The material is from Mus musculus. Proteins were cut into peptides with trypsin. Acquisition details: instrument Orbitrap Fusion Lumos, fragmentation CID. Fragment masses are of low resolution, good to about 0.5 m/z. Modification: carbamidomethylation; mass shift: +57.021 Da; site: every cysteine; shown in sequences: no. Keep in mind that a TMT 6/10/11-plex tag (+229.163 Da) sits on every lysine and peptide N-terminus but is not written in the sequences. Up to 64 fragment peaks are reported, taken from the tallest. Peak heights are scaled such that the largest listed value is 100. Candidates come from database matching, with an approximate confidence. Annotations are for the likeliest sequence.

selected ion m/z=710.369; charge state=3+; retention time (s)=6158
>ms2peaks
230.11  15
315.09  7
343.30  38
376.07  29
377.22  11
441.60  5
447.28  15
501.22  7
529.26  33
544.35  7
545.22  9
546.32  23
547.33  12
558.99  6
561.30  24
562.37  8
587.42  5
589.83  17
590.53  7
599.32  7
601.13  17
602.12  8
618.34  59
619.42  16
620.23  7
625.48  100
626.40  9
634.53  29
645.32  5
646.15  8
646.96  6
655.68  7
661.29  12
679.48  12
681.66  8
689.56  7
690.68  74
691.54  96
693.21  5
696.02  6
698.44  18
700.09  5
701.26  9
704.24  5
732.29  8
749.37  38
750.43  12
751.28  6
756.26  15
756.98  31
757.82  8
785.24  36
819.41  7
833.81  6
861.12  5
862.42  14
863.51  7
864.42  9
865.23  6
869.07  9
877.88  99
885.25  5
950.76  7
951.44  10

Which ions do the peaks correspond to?
  447.28 y2
  544.35 y3-NH3
  546.32 y9++ or b9-H2O++
  561.30 y3
  562.37 y3 13C
  589.83 y10++ or b10-H2O++
  618.34 y4
  619.42 y4 13C
  625.48 b11-H2O++
  634.53 b11++
  690.68 b12++
  732.29 y5-NH3
  749.37 y5
  750.43 y5 13C
  756.26 b13++
  785.24 b14++
  862.42 y6
  863.51 y6 13C
  864.42 b6
  865.23 b6 13C
  877.88 b16++
  951.44 b7

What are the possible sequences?
* DSFGDLSSASAIMGNAK - confident, 99%

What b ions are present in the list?
b6, b7, b11, b12, b13, b14 and b16.

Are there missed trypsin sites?
Missed cleavages: none.

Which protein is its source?
Hemoglobin subunit beta-1 (Hbb-b1, P02088), residues 44 to 60; it is shared, with other genes numbering 3.